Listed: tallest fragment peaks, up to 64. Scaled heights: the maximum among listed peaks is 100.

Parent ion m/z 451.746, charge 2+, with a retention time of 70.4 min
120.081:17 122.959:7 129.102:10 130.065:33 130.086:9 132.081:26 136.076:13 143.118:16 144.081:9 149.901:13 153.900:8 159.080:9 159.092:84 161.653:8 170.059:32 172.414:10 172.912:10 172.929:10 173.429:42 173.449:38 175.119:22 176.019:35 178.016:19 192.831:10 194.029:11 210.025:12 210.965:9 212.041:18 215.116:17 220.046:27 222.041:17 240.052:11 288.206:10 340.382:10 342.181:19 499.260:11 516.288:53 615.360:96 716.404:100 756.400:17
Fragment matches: 159.092 = immonium W | 175.119 = y1 | 288.206 = y2 | 499.260 = y4-NH3 | 516.288 = y4 | 615.360 = y5 | 716.404 = y6
Putative peptide: WTVNNLR (confidence 0.99)
Theoretical neutral mass: 901.4770 Da
Intensity explained: 41%
Bond coverage: 5 of 6
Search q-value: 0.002
Observed mass: 901.477 Da
Residues the ladder does not order: none

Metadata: The analysed material came from Mus musculus. The peptides come from proteins digested with trypsin. Note that fragmentation was by HCD.